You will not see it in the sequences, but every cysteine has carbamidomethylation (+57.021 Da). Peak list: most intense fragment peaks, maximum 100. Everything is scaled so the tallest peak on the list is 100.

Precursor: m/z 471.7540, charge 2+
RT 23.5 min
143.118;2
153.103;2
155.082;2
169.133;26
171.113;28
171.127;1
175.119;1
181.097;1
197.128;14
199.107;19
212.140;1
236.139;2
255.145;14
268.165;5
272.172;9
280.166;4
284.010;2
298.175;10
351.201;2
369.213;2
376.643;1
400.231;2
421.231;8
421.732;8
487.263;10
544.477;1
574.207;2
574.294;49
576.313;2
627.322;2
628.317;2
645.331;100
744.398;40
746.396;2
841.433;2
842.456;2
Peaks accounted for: y1+ +R at 175.119, y2+ +P at 272.172, y3+ +Q at 400.231, y4+ +S at 487.263, y5+ +S at 574.294, y6+ +A at 645.331, y7+ +V at 744.398, y8++ +P at 421.231, b2+ +TP at 199.107, b3+ +V at 298.175, b4+ +A at 369.213, y2-NH3+ at 255.145, y6-H2O+ at 627.322, b2-H2O+ at 181.097, b3-H2O+ at 280.166, b4-H2O+ at 351.201, a2+ at 171.113, int(PV-CO) at 169.133, int(PV) at 197.128, int(PVA) at 268.165, y8++ isotope at 421.732
ID: TPVASSQPR (0.99)
Modifications: none | Theoretical neutral mass: 941.4930 Da | Error: +0.4 ppm | Share of listed intensity explained: 93% | Taxon: Homo sapiens | Observed mass: 941.493 Da

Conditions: The sample derives from Homo sapiens. Fragmentation | HCD.